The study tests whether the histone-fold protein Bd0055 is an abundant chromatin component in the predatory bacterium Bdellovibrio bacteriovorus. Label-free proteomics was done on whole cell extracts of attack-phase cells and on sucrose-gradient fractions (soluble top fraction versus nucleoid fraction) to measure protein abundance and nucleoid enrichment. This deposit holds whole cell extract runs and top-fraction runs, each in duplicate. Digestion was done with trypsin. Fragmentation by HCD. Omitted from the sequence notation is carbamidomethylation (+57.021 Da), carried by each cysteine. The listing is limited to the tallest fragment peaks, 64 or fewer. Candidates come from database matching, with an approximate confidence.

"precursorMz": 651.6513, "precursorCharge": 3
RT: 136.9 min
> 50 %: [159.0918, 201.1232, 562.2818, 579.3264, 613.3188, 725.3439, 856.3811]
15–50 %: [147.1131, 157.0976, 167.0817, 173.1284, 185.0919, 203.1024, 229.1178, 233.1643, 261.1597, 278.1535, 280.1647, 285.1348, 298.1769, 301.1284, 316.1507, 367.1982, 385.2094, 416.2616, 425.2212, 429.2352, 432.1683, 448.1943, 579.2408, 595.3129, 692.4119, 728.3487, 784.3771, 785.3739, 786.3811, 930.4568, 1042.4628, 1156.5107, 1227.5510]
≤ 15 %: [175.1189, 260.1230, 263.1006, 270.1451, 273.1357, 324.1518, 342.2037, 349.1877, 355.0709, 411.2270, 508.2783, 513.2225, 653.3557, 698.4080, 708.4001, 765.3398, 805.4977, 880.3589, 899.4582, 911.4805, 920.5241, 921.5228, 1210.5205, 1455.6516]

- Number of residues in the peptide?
  The peptide has 16 residues.

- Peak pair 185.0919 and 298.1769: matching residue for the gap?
  Here the gap is 113.0850, a match for leucine or isoleucine (L/I) with its residue mass of 113.0841.

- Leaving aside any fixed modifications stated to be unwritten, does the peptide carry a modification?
  No, nothing to report.

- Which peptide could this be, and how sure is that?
    PSLSLDLANWMYHFMK (confidence 0.99)

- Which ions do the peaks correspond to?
  y1 147.1131, a2 157.0976, imm. W 159.0918, b2-H2O 167.0817, internal SL-CO 173.1284, b2 185.0919, internal SL 201.1232, internal LD 229.1178, internal NW-CO 273.1357, y2 278.1535, b3-H2O 280.1647, internal HF 285.1348, b3 298.1769, internal NW 301.1284, internal SLD 316.1507, internal LDL 342.2037, b4-H2O 367.1982, b4 385.2094, y3 425.2212, internal LSLD 429.2352, internal NWM 432.1683, internal YHF 448.1943, y7-NH3++ 513.2225, y4 562.2818, internal MYHF 579.2408, b6-H2O 595.3129, b6 613.3188, b7-H2O 708.4001, y5 725.3439, y6 856.3811, b9 911.4805, y7 1042.4628, y8 1156.5107, y9-NH3 1210.5205, y9 1227.5510, y11 1455.6516